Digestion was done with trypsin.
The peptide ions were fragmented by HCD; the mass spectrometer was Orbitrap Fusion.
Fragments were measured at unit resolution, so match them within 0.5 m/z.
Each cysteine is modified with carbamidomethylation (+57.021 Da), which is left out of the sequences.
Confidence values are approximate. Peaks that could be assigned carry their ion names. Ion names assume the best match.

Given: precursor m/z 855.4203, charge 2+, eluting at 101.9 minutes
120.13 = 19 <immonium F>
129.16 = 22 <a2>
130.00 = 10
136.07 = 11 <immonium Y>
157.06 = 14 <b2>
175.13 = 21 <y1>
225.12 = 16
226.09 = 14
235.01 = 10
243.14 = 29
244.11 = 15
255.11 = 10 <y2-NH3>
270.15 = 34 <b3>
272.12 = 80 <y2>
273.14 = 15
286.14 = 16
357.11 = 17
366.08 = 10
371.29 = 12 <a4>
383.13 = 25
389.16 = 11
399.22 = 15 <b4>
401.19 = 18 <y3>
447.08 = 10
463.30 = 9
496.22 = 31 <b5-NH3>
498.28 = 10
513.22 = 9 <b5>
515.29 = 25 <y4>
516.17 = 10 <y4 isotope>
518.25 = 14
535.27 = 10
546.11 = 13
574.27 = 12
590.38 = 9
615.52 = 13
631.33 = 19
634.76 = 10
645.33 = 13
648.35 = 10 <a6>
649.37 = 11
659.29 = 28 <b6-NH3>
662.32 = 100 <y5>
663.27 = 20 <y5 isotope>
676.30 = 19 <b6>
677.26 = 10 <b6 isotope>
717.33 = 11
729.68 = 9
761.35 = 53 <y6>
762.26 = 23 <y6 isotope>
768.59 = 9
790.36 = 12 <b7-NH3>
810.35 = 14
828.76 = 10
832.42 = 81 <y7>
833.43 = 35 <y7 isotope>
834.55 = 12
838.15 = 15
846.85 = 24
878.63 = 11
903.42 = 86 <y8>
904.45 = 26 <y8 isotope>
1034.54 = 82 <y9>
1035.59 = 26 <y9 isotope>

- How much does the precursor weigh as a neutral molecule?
  Neutral mass = 2 × (m/z − 1.00728) = 1708.826 Da.

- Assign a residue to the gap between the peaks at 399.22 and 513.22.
  Observed difference: 114.00. Matching residue: asparagine (N). Residue mass: 114.04.

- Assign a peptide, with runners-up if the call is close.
  - GVIENYMAAVFNEPR (confidence 99%)

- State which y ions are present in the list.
  y1, y2, y3, y4, y5, y6, y7, y8 and y9.